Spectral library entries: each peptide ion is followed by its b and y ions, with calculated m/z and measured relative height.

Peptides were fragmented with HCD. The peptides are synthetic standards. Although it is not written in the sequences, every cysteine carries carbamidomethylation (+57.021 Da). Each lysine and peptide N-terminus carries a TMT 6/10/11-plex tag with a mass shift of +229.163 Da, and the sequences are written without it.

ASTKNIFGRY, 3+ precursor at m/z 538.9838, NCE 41
182.081	80	y1
301.207	160	b1
388.239	100	b2
395.204	70	y3
423.776	270	b4 2+
480.798	999	b5 2+
489.287	40	b3
537.340	340	b6 2+
542.272	130	y4
563.832	40	y7 2+
610.874	130	b7 2+
614.356	30	y8 2+
639.385	230	b8 2+
655.356	80	y5
657.872	130	y9 2+
769.399	80	y6

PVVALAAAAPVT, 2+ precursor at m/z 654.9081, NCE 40
120.066	20	y1
219.134	100	y2
316.187	370	y3
327.223	10	b1
387.224	20	y4
426.291	400	b2
525.360	450	b3
596.397	999	b4
709.481	859	b5
780.518	789	b6
851.555	519	b7
922.592	300	b8
993.629	70	b9

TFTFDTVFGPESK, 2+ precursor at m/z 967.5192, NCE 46
331.218	999	b1
376.276	340	y1
463.308	420	y2
478.286	539	b2
579.334	420	b3
592.350	40	y3
689.403	220	y4
726.402	120	b4
746.425	230	y5
841.429	829	b5
893.493	100	y6
942.477	160	b6
992.561	10	y7
1041.545	30	b7
1093.609	10	y8

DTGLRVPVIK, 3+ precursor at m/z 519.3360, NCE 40
343.244	110	y4 2+
345.197	370	b1
376.276	639	y1
386.729	999	b5 2+
436.264	60	b6 2+
446.245	90	b2
470.829	20	y6 2+
484.790	50	b7 2+
489.360	659	y2
503.266	420	b3
527.371	30	y7 2+
534.324	120	b8 2+
555.882	50	y8 2+
588.428	180	y3
590.866	70	b9 2+
606.406	559	y9 2+
616.350	250	b4
685.481	749	y4
772.451	30	b5
784.549	110	y5
871.520	10	b6
1067.641	30	b8
1180.725	20	b9

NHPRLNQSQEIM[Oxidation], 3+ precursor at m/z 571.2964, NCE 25
166.053	589	y1
279.137	180	y2
408.180	10	y3
481.272	30	b2
545.309	50	b7 2+
588.825	50	b8 2+
616.309	10	y10 2+
652.855	190	b9 2+
717.376	999	b10 2+
773.918	899	b11 2+

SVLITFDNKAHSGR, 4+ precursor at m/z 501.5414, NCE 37
175.119	160	y1
228.619	40	y4 2+
232.140	30	y2
317.202	80	b1
319.172	90	y3
333.528	40	y7 3+
371.870	30	y8 3+
416.271	519	b2
420.893	50	y9 3+
442.767	50	y6 2+
454.576	70	y10 3+
456.231	100	y4
499.788	370	y7 2+
527.268	100	y5
529.355	999	b3
557.302	420	y8 2+
630.836	410	y9 2+
642.439	270	b4
681.360	689	y10 2+
737.902	140	y11 2+
743.486	90	b5

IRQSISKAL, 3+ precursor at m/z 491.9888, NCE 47
132.102	344	y1
203.139	122	y2
250.181	522	b2 2+
343.254	799	b1
357.727	266	b4 2+
414.269	44	b5 2+
457.785	166	b6 2+
499.355	633	b2
560.397	278	y3
566.356	100	y8 2+
627.414	67	b3
647.429	999	y4
714.446	133	b4
760.513	111	y5
827.530	89	b5
847.545	133	y6
914.562	422	b6
975.604	89	y7

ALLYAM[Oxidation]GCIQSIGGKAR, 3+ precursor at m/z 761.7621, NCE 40
175.119	330	y1
246.156	60	y2
301.207	729	b1
302.211	80	y3 2+
359.232	90	y5 2+
414.291	899	b2
415.774	80	y6 2+
459.290	90	y7 2+
523.319	100	y8 2+
527.375	999	b3
579.861	100	y9 2+
603.414	20	y3
659.877	70	y10 2+
660.435	50	y4
688.388	200	y11 2+
690.439	769	b4
717.457	400	y5
761.476	909	b5
830.541	210	y6
908.511	60	b6
917.573	519	y7
965.533	80	b7
1045.632	450	y8
1125.563	40	b8
1158.716	140	y9
1318.746	80	y10
1375.768	180	y11

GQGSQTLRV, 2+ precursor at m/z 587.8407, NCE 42
118.086	61	y1
274.187	163	y2
287.192	347	b1
415.250	367	b2
472.272	408	b3
488.319	82	y4
529.301	449	b8 2+
559.304	714	b4
616.378	41	y5
687.362	999	b5
703.410	82	y6
760.431	428	y7
788.410	958	b6
888.490	102	y8
901.494	367	b7

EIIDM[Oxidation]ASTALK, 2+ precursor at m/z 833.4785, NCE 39
359.213	999	b1
376.276	559	y1
472.297	509	b2
489.360	200	y2
560.397	170	y3
585.381	170	b3
661.445	110	y4
700.408	380	b4
748.477	110	y5
819.514	90	y6
847.443	20	b5

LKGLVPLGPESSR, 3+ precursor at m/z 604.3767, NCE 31
175.119	60	y1
343.254	30	b1
349.183	80	y3
350.760	40	b2 2+
379.270	50	b3 2+
421.722	140	y8 2+
435.812	410	b4 2+
485.347	999	b5 2+
533.873	30	b6 2+
575.278	60	y5
590.415	160	b7 2+
618.926	150	b8 2+
632.300	150	y6
731.974	90	b10 2+
734.938	70	y12 2+
745.384	60	y7
775.490	20	b11 2+
819.006	30	b12 2+
842.437	639	y8
870.618	70	b4
941.505	80	y9
969.686	160	b5
1111.611	30	y11
1179.823	10	b7

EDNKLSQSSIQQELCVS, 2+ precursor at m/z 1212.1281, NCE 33
359.213	90	b1
365.149	40	y3
474.240	290	b2
588.283	30	b3
680.877	170	b8 2+
724.393	390	b9 2+
780.935	330	b10 2+
844.965	549	b11 2+
908.994	470	b12 2+
945.541	120	b4
973.515	999	b13 2+
1030.057	320	b14 2+
1058.625	140	b5
1110.073	150	b15 2+
1145.657	80	b6
1159.607	30	b16 2+
1273.715	80	b7
1360.747	60	b8
1447.779	80	b9
1560.863	110	b10

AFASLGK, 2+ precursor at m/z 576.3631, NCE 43
301.207	999	b1
376.276	230	y1
433.297	519	y2
448.276	470	b2
519.313	320	b3
546.381	180	y3
606.345	360	b4
633.413	240	y4
704.450	200	y5
719.429	100	b5
776.450	60	b6
851.519	170	y6

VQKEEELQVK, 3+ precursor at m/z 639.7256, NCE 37
329.239	390	b1
376.276	839	y1
407.781	150	b3 2+
457.297	160	b2
472.302	310	b4 2+
475.344	569	y2
536.824	460	b5 2+
601.345	999	b6 2+
603.403	400	y3
657.887	470	b7 2+
716.487	380	y4
721.916	859	b8 2+
730.940	200	y8 2+
771.451	250	b9 2+
794.969	370	y9 2+
845.529	260	y5
974.572	180	y6
1103.615	140	y7
1201.683	140	b6
1314.767	110	b7
1442.826	90	b8
1541.894	40	b9